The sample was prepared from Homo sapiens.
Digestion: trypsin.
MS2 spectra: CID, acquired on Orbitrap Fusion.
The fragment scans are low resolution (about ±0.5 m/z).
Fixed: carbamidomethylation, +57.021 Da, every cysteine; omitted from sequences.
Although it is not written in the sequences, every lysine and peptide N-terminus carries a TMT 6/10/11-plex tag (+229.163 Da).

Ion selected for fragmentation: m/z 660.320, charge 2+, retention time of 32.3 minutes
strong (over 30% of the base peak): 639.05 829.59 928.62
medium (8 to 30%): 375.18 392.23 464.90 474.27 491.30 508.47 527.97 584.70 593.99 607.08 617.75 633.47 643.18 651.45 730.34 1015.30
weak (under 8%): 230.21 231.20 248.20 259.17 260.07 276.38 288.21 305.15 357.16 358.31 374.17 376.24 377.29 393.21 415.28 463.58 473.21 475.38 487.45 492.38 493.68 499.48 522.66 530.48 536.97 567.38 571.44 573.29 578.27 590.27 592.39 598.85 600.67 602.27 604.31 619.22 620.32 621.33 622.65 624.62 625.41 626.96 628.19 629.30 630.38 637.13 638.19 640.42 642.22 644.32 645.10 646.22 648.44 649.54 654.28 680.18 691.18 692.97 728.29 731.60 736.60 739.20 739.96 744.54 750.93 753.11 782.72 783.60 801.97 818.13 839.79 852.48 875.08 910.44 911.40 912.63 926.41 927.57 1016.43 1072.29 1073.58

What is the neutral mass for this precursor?
The neutral mass is 1318.625 Da, from (m/z − 1.00728) × 2.

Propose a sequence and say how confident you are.
SSYYVVSGND
Reliability: very strong, 99%
Alternative assignments: none in contention

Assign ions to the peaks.
ion	m/z
y2	248.20
y3	305.15
y4-H2O	374.17
y4-NH3	375.18
y4	392.23
y4 M+1	393.21
y5-NH3	474.27
y5-NH3 M+1	475.38
y5	491.30
y5 M+1	492.38
b3	567.38
y6-NH3	573.29
y6	590.27
p-H2O^2	651.45
b4	730.34
b5	829.59
b6	928.62

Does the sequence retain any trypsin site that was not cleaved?
No site was missed.

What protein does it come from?
Microtubule-associated protein 1B (MAP1B, P46821), residues 2382 to 2391.

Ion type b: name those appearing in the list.
b3, b4, b5 and b6.